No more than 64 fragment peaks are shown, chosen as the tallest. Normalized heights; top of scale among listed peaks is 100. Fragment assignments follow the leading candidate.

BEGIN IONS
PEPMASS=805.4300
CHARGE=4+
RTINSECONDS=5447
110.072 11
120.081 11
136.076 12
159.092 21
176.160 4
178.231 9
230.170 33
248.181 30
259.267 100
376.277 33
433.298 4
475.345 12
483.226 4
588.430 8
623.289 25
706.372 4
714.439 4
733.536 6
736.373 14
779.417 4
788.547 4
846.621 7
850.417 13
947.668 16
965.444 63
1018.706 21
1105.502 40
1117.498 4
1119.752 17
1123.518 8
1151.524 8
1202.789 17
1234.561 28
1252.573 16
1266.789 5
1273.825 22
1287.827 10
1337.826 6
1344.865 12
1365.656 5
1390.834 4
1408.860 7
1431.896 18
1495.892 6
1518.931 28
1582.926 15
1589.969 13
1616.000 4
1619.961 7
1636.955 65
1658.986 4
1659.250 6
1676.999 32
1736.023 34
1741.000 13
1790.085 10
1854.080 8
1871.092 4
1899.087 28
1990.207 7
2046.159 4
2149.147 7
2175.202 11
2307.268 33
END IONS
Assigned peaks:
y1 +K(+229.16) 376.277
y2 +K(+229.16) 733.536
y3 +L 846.621
y4 +T 947.668
y5 +A 1018.706
y6 +T 1119.752
y7 +M(+15.99) 1266.789
y8 +A 1337.826
y9 +A 1408.860
y10 +S 1495.892
y11 +S 1582.926
y13 +SA 1741.000
y14 +I 1854.080
b3 +(+229.16)-DYD 623.289
b4 +L 736.373
b5 +N 850.417
b6 +D 965.444
b7 +W 1151.524
b8 +T 1252.573
b9 +L 1365.656
y7-CH4SO 1202.789
y8-CH4SO 1273.825
y9-CH4SO 1344.865
y10-CH4SO 1431.896
y11-CH4SO 1518.931
y12-CH4SO 1589.969
y13-CH4SO 1676.999
y14-CH4SO 1790.085
b8-H2O 1234.561
Imm-Y 136.076
Imm-W 159.092
whole tag 230.170
Matches:
* (+229.16)-DYDLNDWTLISASSAAM(+15.99)TATLK(+229.16)K(+229.16) 0.90
PTMs: a TMT 6/10/11-plex tag on the N-terminus, oxidation on M17, a TMT 6/10/11-plex tag on K22 and a TMT 6/10/11-plex tag on K23
Calculated mass: 3217.7149 Da
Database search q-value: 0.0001
Source protein: Glycine betaine-binding protein OpuAC (opuAC, P46922)
Position in protein: 58-80
Protein's organism: Bacillus subtilis
Measured neutral mass: 3217.691 Da
Order taken from the database: D1-D3, S11-A12

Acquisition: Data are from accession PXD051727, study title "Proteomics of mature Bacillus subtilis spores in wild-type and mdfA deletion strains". The biological source of the sample is Bacillus subtilis PY79. Sample conditions: strain: PY79; material: mature spores; extract: high pH reversed-phase peptide fraction; fraction: 6. The proteins had been digested by trypsin. The instrument in this experiment was Orbitrap Fusion.